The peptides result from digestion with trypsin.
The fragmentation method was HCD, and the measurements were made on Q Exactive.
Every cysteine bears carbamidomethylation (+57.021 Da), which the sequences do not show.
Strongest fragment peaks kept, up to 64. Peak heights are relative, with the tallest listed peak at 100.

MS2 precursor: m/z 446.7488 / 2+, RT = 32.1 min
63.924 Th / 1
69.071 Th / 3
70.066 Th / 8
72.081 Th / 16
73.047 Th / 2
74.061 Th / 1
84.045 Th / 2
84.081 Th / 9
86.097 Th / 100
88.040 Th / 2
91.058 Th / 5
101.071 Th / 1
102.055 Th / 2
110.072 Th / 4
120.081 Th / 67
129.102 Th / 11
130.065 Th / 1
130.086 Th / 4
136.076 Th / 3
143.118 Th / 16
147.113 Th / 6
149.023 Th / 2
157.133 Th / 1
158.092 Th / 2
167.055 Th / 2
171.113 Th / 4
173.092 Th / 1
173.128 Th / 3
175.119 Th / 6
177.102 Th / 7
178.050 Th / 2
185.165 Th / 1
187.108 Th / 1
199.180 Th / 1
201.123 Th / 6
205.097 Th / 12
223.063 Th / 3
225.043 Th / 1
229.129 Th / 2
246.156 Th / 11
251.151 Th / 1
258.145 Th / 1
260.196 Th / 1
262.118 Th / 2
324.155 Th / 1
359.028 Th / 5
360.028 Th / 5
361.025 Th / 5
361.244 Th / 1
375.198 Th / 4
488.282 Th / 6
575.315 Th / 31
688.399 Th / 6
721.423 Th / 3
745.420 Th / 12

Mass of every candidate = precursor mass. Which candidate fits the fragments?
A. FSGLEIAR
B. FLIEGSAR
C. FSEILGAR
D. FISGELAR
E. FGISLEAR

E, i.e. FGISLEAR. b and y ions matched to peaks: 4 for A, 3 for B, 3 for C, 4 for D and 8 for E.

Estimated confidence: 98%
Ions assigned:
84.05  immonium E-H2O
86.10  immonium L/I
102.06  immonium E
120.08  immonium F
143.12  internal GI-CO
158.09  y1-NH3
171.11  internal GI
173.13  internal IS-CO
175.12  y1
177.10  a2
201.12  internal IS
205.10  b2
229.13  y2-NH3
246.16  y2
258.15  internal GIS
375.20  y3
488.28  y4
575.32  y5
688.40  y6
745.42  y7